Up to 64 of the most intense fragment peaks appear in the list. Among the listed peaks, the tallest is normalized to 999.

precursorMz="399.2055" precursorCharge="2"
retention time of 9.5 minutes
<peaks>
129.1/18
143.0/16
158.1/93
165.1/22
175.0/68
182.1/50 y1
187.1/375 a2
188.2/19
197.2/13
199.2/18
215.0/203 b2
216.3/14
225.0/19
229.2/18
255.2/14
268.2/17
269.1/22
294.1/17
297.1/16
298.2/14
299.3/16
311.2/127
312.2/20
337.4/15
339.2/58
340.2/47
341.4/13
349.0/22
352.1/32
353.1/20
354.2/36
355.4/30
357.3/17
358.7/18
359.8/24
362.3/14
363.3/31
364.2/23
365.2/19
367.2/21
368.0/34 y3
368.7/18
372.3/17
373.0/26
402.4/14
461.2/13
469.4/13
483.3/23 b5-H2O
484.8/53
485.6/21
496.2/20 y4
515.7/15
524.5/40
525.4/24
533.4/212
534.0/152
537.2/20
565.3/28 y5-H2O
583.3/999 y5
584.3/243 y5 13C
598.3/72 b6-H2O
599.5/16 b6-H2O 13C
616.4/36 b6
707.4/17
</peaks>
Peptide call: TLSKADY (very strong, 99%)
Modified residues: none | Molecular formula: C35H56N8O13 | Mass error: -0.3 ppm | Bond coverage: 4 of 6

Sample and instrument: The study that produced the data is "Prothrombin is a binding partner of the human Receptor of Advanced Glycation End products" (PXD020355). The analysed material came from Homo sapiens. Sample details: material: plasma; extract: pull-down eluate, SDS-PAGE gel band, trypsin and chymotrypsin in-gel digest; fraction: gel spot 18. The proteins underwent chymotrypsin digestion. Fragmentation: CID; instrument: LTQ Orbitrap. Fragment masses are of low resolution, good to about 0.5 m/z.